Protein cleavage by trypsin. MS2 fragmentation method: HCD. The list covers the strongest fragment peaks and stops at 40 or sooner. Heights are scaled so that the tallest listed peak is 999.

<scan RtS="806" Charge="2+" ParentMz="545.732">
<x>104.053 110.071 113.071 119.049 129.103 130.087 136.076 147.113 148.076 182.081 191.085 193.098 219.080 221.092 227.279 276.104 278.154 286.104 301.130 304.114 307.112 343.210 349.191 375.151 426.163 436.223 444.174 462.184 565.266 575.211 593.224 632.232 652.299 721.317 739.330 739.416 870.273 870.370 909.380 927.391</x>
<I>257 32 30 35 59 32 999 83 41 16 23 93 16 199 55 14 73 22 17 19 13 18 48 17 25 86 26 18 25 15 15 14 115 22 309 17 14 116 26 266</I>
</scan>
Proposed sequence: YGMSSESAMK
How sure: almost certain, 99%
Modifications: none
Chemical formula: C44H71N11O17S2
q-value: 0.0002
Specificity: one end was not made by the enzyme
Peak assignments:
| m/z | ion |
|---|---|
| 147.113 | y(1) |
| 278.154 | y(2) |
| 349.191 | y(3) |
| 436.223 | y(4) |
| 565.266 | y(5) |
| 652.299 | y(6) |
| 739.330 | y(7) |
| 870.370 | y(8) |
| 927.391 | y(9) |
| 221.092 | b(2) |
| 129.103 | y(1)-H2O |
| 130.087 | y(1)-NH3 |
| 721.317 | y(7)-H2O |
| 909.380 | y(9)-H2O |
| 193.098 | a(2) |
| 191.085 | int(MS-CO) |
| 219.080 | int(MS) |
| 276.104 | int(GMS) |
| 286.104 | int(SSE-H2O) |
| 304.114 | int(SSE) |
| 375.151 | int(SESA) |
| 104.053 | imm M |
| 136.076 | imm Y |